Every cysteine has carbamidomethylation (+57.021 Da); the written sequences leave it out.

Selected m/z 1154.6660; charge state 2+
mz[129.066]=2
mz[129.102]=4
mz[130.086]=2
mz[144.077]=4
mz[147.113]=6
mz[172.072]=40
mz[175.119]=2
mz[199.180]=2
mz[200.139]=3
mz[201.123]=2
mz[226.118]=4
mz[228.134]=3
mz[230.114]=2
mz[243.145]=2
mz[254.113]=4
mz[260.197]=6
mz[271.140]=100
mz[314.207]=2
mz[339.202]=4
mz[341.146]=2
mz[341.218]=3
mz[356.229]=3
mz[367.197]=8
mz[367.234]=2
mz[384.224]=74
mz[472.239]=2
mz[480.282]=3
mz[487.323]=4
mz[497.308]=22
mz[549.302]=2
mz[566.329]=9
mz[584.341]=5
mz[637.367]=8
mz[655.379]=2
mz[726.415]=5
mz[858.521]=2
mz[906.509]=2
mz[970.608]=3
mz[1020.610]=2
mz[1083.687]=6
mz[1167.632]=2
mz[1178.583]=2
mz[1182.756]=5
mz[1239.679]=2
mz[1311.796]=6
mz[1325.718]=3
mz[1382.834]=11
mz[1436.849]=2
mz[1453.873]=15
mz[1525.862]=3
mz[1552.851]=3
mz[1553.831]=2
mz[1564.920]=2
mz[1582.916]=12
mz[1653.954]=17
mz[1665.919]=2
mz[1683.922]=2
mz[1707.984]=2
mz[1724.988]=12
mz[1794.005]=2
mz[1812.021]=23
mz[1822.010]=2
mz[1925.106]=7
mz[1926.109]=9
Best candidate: [+43.0058]-QVLLSAAEAAEVILRVDNIIK - high
Modified residues: carbamylation on the N-terminus | Elemental formula: C102H178N28O32 | Precursor error: +0.5 ppm | From protein: T-complex protein 1 subunit beta (CCT2, P78371) | Residues: 502-522 | Species: Homo sapiens | Neutral mass: 2307.317 Da
Labelled peaks: 129.102 -> y1-18, 130.086 -> y1-17, 144.077 -> a1, 147.113 -> y1, 172.072 -> b1, 200.139 -> int. NI-28, 201.123 -> int. LS, 228.134 -> int. NI, 230.114 -> int. SAA, 243.145 -> a2, 254.113 -> b2-17, 260.197 -> y2, 271.140 -> b2, 314.207 -> int. LLS, 341.218 -> int. NII, 356.229 -> a3, 367.197 -> b3-17, 384.224 -> b3, 480.282 -> b4-17, 487.323 -> y4, 497.308 -> b4, 566.329 -> b5-18, 584.341 -> b5, 637.367 -> b6-18, 655.379 -> b6, 726.415 -> b7, 906.509 -> y17(2+), 970.608 -> y8, 1083.687 -> y9, 1182.756 -> y10, 1311.796 -> y11, 1382.834 -> y12, 1436.849 -> y13-17, 1453.873 -> y13, 1582.916 -> y14, 1653.954 -> y15, 1724.988 -> y16, 1794.005 -> y17-18, 1812.021 -> y17, 1822.010 -> b17, 1925.106 -> y18, 1926.109 -> y18 isotope

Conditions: Sample: Homo sapiens. Sample conditions: clinical group: histologically normal; time: fetal; material: ovary; extract: basic reversed-phase peptide fractionation; method: basic reversed-phase fractionation, LTQ Orbitrap Elite; fraction: 02. Digestion enzyme: trypsin. Fragmentation: HCD.